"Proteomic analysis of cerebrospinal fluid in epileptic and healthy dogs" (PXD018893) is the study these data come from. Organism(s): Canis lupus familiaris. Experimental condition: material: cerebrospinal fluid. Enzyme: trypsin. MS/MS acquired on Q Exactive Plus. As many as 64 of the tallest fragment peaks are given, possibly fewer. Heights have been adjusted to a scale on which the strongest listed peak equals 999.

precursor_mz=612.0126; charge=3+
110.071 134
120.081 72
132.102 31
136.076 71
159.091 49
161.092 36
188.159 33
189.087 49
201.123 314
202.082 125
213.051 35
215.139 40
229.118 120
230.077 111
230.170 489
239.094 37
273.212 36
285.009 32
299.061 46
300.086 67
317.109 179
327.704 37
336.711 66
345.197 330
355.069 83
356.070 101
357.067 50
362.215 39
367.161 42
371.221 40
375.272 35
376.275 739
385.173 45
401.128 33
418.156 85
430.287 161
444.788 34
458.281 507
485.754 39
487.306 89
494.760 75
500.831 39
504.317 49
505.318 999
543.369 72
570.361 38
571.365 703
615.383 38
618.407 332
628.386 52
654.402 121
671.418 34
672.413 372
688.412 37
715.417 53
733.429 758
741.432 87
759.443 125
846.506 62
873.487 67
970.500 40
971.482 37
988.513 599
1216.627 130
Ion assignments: internal-TS-CO = 161.092; internal-TS = 189.087; internal-DI-CO = 201.123; internal-SN = 202.082; internal-LT = 215.139; internal-DI = 229.118; internal-ND = 230.077; intact tag = 230.170; internal-SND = 317.109; b1 = 345.197; y1 = 376.275; internal-TSND = 418.156; a2 = 430.287; b2 = 458.281; y2-H2O = 487.306; y2 = 505.318; a3 = 543.369; b3 = 571.365; y3 = 618.407; b4-H2O = 654.402; b4 = 672.413; y4-H2O = 715.417; y4 = 733.429; b5-H2O = 741.432; b5 = 759.443; y5 = 846.506; b6 = 873.487; b7-H2O = 970.500; b7-NH3 = 971.482; b7 = 988.513; b9 = 1216.627
First choice: [+229.1629]-DILTSNDIDIEK[+229.1629] - 0.99
Modifications: a TMT 6/10/11-plex tag on the N-terminus and a TMT 6/10/11-plex tag on K12; Theoretical neutral mass: 1833.0137 Da; Precursor mass error: +1.2 ppm; Bond coverage: 11 of 11; Precursor neutral mass: 1833.016 Da; Order not fixed by the main ion series: none